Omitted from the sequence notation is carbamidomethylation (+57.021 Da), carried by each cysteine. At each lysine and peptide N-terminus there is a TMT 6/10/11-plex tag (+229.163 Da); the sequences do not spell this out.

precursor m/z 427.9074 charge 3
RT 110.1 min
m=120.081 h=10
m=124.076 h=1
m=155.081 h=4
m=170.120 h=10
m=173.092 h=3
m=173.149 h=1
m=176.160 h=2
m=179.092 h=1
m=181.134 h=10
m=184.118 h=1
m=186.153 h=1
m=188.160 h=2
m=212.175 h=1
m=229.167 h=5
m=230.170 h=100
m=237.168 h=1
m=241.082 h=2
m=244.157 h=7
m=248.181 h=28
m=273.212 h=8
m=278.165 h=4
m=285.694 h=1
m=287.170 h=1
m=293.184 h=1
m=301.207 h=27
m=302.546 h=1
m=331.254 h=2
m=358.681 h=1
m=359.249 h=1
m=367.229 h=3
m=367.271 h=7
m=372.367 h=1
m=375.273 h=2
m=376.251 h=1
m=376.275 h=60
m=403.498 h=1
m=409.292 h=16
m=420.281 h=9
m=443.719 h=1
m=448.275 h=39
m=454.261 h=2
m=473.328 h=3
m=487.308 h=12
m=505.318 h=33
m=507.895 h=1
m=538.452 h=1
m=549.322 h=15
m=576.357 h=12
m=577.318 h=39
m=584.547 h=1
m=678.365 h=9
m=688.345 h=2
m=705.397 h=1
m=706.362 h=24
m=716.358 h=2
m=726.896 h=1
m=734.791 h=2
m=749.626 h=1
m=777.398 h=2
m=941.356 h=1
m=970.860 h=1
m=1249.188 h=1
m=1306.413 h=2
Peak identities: 376.275 (y1 +K), 505.318 (y2 +E), 576.357 (y3 +A), 705.397 (y4 +E), 301.207 (b1 +A), 448.275 (b2 +F), 577.318 (b3 +E), 706.362 (b4 +E), 777.398 (b5 +A), 359.249 (y1-NH3), 487.308 (y2-H2O), 244.157 (y2-H2O^2+), 688.345 (b4-H2O), 273.212 (a1), 420.281 (a2), 549.322 (a3), 678.365 (a4), 120.081 (immonium F), 230.170 (cleaved tag)
ID: AFEEAEK, probability 0.99
Molecular formula: C52[13C]8H94N10[15N]2O18 | Calculated monoisotopic mass: 1280.7018 Da | Precursor error: -1.1 ppm | Backbone bonds with an ion: 6 of 6 | Observed mass: 1280.700 Da

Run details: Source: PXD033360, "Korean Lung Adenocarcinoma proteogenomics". Material from Homo sapiens was analysed. Sample conditions: material: lung tissue; clinical group: never-smoker lung adenocarcinoma without EGFR or ALK alteration; extract: tryptic peptides, high-pH reversed-phase fraction, global proteome; fraction: 1. Protein cleavage by trypsin. The mass spectrometer used was Q Exactive, with HCD as the fragmentation method.